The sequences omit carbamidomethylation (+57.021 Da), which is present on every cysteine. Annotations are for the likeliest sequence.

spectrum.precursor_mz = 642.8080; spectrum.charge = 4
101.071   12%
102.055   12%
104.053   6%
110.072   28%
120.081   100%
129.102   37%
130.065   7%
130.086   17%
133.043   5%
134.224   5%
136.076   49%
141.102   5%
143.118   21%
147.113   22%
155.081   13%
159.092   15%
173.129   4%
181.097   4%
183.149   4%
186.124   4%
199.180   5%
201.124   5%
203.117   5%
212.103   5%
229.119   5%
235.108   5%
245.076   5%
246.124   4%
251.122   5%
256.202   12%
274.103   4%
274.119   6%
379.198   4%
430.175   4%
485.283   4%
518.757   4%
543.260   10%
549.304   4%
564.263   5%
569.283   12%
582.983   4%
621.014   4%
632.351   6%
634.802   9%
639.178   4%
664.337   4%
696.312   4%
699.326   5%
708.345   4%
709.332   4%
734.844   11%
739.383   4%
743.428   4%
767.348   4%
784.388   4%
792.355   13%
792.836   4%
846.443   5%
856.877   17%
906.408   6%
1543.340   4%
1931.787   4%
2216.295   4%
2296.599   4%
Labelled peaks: 147.113: y1, 632.351: y6, 569.283: y10++, 634.802: y11++, 699.326: y12++, 734.844: y13++, 792.355: y14++, 856.877: y15++, 906.408: y16++, 543.260: b5, 129.102: y1-H2O, 130.086: y1-NH3, 739.383: b7-H2O, 183.149: a2, 430.175: internal PTAC, 102.055: E immonium, 104.053: M immonium, 133.043: C(cam) immonium
Putative peptide: IPTACITVEDAEMMSRMASRGNK - 90%
Theoretical neutral mass: 2567.1964 Da; Error: +2.5 ppm; Explained intensity: 32%; Backbone bonds with an ion: 10 of 22; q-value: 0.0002; From protein: Carboxypeptidase Q (Cpq, Q9WVJ3); Position in protein: 227-249; Residues the ladder does not order: I1-C5, I6-T7, M14-M17, A18-N22

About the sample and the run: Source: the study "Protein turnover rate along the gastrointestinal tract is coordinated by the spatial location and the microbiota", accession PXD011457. The sample was sourced from Mus musculus. The proteins underwent trypsin digestion. MS/MS fragmentation: HCD.